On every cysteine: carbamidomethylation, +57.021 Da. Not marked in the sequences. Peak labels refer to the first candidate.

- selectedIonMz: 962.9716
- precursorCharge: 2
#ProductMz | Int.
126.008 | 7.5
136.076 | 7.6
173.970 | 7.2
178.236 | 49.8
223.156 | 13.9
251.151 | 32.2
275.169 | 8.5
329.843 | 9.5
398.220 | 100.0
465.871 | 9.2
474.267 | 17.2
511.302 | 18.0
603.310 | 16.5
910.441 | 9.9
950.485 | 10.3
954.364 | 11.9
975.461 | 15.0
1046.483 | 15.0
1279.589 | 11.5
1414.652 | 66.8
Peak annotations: 275.169 [y2+]; 474.267 [y4+]; 603.310 [y5+]; 950.485 [y8+]; 1414.652 [y12+]; 398.220 [b3+]; 511.302 [b4+]; 975.461 [b8+]; 1046.483 [b9+]; 223.156 [internal LH-CO]; 251.151 [internal LH]; 136.076 [Imm-Y]
Putative peptide: FLHLADYDAYIEAQQK (fairly confident, 90%)
PTMs: none | Intensity explained: 73% | Protein: Alpha-1,4 glucan phosphorylase (LOC113497652, A0A7E5VXW0) | Residues the ladder does not order: F1-H3, A5-D8, Y10-I11, A13-Q14, Q15-K16

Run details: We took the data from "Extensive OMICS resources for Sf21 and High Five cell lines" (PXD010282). Organisms in this study: Spodoptera frugiperda and Trichoplusia ni. Sample details: strain: High Five; material: cells; extract: tryptic peptides, high pH reversed-phase prefractionated; method: MaxQuant Andromeda peak list, HCD FTMS. The enzyme used for digestion was trypsin. Processing: isotope clusters collapsed and converted to charge 1; other peaks left as measured.